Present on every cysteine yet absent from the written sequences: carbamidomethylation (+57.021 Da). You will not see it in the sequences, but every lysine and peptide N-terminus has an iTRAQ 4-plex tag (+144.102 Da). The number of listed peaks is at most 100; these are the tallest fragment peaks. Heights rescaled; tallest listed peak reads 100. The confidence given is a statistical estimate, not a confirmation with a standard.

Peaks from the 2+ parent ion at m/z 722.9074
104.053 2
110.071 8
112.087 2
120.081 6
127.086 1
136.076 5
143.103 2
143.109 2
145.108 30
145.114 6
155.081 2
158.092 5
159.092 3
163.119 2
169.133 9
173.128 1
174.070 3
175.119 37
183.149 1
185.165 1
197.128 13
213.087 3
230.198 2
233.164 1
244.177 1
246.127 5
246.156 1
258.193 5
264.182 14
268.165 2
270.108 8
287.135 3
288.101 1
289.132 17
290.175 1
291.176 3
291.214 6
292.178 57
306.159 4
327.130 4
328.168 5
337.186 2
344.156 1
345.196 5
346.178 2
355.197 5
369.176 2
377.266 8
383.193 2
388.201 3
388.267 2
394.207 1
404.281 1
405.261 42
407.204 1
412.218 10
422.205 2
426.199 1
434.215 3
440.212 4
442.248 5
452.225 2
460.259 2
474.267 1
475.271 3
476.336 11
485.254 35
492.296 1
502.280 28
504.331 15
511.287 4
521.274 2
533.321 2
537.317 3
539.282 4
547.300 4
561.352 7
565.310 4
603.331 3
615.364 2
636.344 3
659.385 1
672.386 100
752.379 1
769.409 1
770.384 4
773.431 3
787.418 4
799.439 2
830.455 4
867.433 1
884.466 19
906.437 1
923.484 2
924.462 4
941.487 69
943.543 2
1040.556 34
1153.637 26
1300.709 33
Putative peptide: FLVGPDGIPVMR (0.99)
Mods: only the fixed ones; Matched intensity: 78%; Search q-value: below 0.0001; Residues whose order the peaks leave open: P9-V10
Labelled peaks: immonium M 104.053 | immonium R-NH3 112.087 | immonium F 120.081 | int. GP-CO 127.086 | tag ion 145.108 | int. GP 155.081 | y1-NH3 158.092 | int. PV-CO 169.133 | y1 175.119 | int. PV 197.128 | int. PD 213.087 | a1 264.182 | int. GIP 268.165 | int. GPD 270.108 | y2-NH3 289.132 | b1 292.178 | y2 306.159 | int. GPDG 327.130 | int. PVM 328.168 | int. VGPD 369.176 | a2 377.266 | int. PDGI 383.193 | y3-NH3 388.201 | y7++ 394.207 | b2 405.261 | a3 476.336 | y4-NH3 485.254 | y4 502.280 | b3 504.331 | b4 561.352 | y5 615.364 | y6 672.386 | y7-H2O 769.409 | y7-NH3 770.384 | b6 773.431 | y7 787.418 | b7 830.455 | y8-NH3 867.433 | y8 884.466 | y9-H2O 923.484 | y9-NH3 924.462 | y9 941.487 | b8 943.543 | y10 1040.556 | y11 1153.637

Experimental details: Organism: Mus musculus. Recorded for this sample: material: sperm; itraq mix: Cmtm4 knockout and wild type. Enzyme used for proteolysis: trypsin. Source instrument: Q Exactive.